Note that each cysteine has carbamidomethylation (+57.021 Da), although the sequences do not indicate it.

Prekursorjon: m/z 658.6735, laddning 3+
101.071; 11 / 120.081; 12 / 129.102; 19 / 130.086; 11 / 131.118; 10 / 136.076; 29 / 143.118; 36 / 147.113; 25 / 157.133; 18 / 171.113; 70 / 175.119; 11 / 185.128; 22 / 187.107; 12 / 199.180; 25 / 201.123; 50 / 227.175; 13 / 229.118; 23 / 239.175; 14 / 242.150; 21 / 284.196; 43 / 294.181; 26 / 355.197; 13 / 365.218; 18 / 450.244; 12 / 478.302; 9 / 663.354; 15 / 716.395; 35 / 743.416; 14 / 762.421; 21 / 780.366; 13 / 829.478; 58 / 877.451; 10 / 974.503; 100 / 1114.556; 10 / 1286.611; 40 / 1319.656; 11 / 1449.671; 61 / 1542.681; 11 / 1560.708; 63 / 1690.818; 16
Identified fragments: 101.071 -> Imm-Q, 120.081 -> Imm-F, 129.102 -> y1-H2O, 130.086 -> y1-NH3, 136.076 -> Imm-Y, 143.118 -> a2, 147.113 -> y1, 157.133 -> internal-AL-CO, 171.113 -> b2, 185.128 -> internal-AL, 199.180 -> internal-LL-CO, 227.175 -> internal-LL, 242.150 -> internal-LQ, 284.196 -> b3, 294.181 -> y2, 365.218 -> y3, 450.244 -> internal-HQLA, 478.302 -> y4, 743.416 -> y6, 780.366 -> y13-H2O^2, 1114.556 -> y9, 1286.611 -> y11, 1449.671 -> y12, 1560.708 -> y13-NH3, 1690.818 -> y14
Candidates, best first: {"VALLQYGDENQHQLAFK": "99%"}
Elemental formula: C89H136N24O27
Precursor error: -1.0 ppm
Share of listed intensity explained: 62%
Source protein: Collagen alpha-2(VI) chain (col6a2, A0A8M9PVL2)
Position in protein: 947-963
Organism: Danio rerio
Measured neutral mass: 1972.999 Da

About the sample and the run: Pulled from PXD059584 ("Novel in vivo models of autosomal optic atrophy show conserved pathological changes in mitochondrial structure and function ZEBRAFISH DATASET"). The sample was prepared from Danio rerio. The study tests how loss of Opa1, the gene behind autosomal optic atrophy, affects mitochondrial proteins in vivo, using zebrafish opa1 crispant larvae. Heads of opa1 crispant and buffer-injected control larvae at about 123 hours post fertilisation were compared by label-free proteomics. Sample details: material: larval heads. Digestion enzyme: trypsin. The instrument was Q Exactive. Peaks come from MaxQuant's processed lists, in which most multiply charged fragments are given as 1+.